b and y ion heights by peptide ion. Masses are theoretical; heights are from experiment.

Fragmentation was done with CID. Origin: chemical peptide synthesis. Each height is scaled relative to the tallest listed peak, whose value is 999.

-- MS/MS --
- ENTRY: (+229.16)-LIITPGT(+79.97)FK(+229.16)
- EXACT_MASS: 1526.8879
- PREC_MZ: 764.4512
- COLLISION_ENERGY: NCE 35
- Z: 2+
Product m/z|RelativeIntensity|assignment
343.254|140|b1
376.276|110|y1
456.338|200|b2
523.344|500|y2
569.422|280|b3
670.470|999|b4
704.358|20|y3
824.544|20|b6
858.432|220|y5
959.480|90|y6
1072.564|80|y7
1152.627|10|b8
1185.648|60|y8

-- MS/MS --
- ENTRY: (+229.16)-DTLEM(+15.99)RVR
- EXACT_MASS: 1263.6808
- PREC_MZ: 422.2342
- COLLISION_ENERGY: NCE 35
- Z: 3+
Product m/z|RelativeIntensity|assignment
175.119|111|y1
289.166|999|y4²⁺
345.197|333|b1
446.245|111|b2
460.753|444|y7²⁺
496.258|222|b6²⁺
545.792|222|b7²⁺
559.329|111|b3
688.371|888|b4

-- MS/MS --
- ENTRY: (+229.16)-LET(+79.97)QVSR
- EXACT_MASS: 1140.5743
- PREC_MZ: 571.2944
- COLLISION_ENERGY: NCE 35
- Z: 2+
Product m/z|RelativeIntensity|assignment
175.119|80|y1
245.143|60|y4²⁺
262.151|230|y2
343.254|150|b1
361.219|140|y3
400.171|10|y6²⁺
472.297|290|b2
489.278|999|y4
653.311|90|b3
670.292|60|y5
781.369|60|b4
799.335|30|y6
880.438|320|b5
967.470|30|b6

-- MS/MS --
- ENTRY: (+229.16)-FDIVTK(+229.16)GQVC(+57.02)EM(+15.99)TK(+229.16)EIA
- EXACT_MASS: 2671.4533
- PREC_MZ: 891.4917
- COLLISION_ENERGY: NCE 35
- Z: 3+
Product m/z|RelativeIntensity|assignment
345.223|16|y4²⁺
377.239|94|b1
395.747|16|y5²⁺
492.266|640|b2
581.865|343|b6²⁺
605.350|156|b3
610.376|156|b7²⁺
613.802|94|y8²⁺
663.336|31|y9²⁺
674.405|702|b8²⁺
689.440|156|y4
704.418|187|b4
723.940|593|b9²⁺
727.365|78|y10²⁺
755.876|47|y11²⁺
790.487|219|y5
803.955|796|b10²⁺
805.466|156|b5
868.476|375|b11²⁺
934.505|94|y12²⁺
937.523|94|y6
941.994|78|b12²⁺
985.029|156|y13²⁺
992.518|31|b13²⁺
1034.563|109|y14²⁺
1066.565|47|y7
1091.105|421|y15²⁺
1148.618|78|y16²⁺
1162.724|187|b6
1171.147|16|b14²⁺
1219.745|62|b7
1226.596|999|y8
1325.664|62|y9
1347.804|31|b8
1446.872|94|b9
1510.744|47|y11

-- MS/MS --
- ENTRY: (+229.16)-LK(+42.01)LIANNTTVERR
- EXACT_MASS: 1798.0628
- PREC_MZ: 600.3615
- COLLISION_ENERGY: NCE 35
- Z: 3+
Product m/z|RelativeIntensity|assignment
175.119|90|y1
230.635|140|y3²⁺
257.184|70|b2²⁺
280.169|20|y4²⁺
313.726|110|b3²⁺
331.220|210|y2
343.254|100|b1
370.268|80|b4²⁺
381.217|50|y6²⁺
405.786|60|b5²⁺
438.238|80|y7²⁺
460.263|50|y3
462.808|30|b6²⁺
495.260|80|y8²⁺
513.360|450|b2
519.829|110|b7²⁺
530.778|60|y9²⁺
559.331|80|y4
570.353|120|b8²⁺
587.320|110|y10²⁺
626.444|799|b3
643.862|320|y11²⁺
660.379|100|y5
670.411|10|b10²⁺
728.915|390|y12²⁺
734.932|10|b11²⁺
739.528|559|b4
761.426|50|y6
810.565|350|b5
812.983|999|b12²⁺
875.469|20|y7
924.608|180|b6
989.512|30|y8
1038.651|60|b7
1060.549|20|y9
1139.699|40|b8
1240.746|20|b9
1339.815|30|b10
1468.857|230|b11

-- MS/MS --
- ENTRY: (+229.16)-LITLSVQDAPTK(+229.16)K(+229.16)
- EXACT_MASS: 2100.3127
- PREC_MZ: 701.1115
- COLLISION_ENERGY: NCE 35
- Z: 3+
Product m/z|RelativeIntensity|assignment
343.254|80|b1
367.270|10|y2²⁺
376.276|80|y1
417.794|10|y3²⁺
456.338|70|b2
466.321|200|y4²⁺
501.839|999|y5²⁺
557.386|50|b3
559.353|40|y6²⁺
623.382|70|y7²⁺
670.470|80|b4
672.916|50|y8²⁺
716.432|50|y9²⁺
757.502|70|b5
772.974|30|y10²⁺
823.498|100|y11²⁺
834.581|30|y3
856.570|50|b6
863.529|70|b12²⁺
880.040|140|y12²⁺
931.634|120|y4
984.629|20|b7
1002.671|40|y5
1099.656|350|b8
1117.698|30|y6
1170.693|40|b9
1245.757|20|y7